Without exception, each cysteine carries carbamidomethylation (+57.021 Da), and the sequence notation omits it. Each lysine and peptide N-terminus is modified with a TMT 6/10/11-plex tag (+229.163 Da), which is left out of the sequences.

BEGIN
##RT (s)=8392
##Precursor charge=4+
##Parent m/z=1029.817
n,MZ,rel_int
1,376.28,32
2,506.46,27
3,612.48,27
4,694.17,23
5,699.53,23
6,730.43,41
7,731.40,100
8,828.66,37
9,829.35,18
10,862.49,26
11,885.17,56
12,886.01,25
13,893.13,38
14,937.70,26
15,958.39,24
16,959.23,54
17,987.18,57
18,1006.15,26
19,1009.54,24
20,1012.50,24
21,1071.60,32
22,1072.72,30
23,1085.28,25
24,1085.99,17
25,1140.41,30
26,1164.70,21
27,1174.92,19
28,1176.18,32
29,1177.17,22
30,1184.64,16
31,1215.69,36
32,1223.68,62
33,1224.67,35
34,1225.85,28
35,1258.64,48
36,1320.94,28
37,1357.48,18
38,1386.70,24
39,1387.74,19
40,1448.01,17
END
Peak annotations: {"y1": 376.28, "y4^2+": 506.46, "y6^2+": 612.48, "y7^2+": 694.17, "b8^2+ or b4": 699.53, "b10^2+": 828.66, "b11^2+": 885.17, "b12^2+": 958.39, "b13^2+": 987.18, "a7": 1012.50, "b15^2+": 1085.28, "y23^3+": 1140.41, "y16^2+": 1174.92, "b17-H2O^2+": 1176.18, "y6": 1223.68, "y6 M+1": 1224.67, "y7": 1386.70, "y7 M+1": 1387.74}
Rank 1: DPQEPIMKEEIFGPVLSVYVYPDDKYK, 90%
Mods: only the fixed ones; Chemical formula: C181[13C]16H303N35[15N]4O53S; Monoisotopic mass: 4115.2352 Da; Cleavages seen: 10 of 26; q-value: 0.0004; Protein: Delta-1-pyrroline-5-carboxylate dehydrogenase, mitochondrial (ALDH4A1, P30038); Neutral mass: 4115.239 Da

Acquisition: Species sampled: Homo sapiens. The peptides result from digestion with trypsin. Spectra were recorded on Orbitrap Fusion Lumos using CID fragmentation. Expect fragment mass errors of up to 0.5 m/z.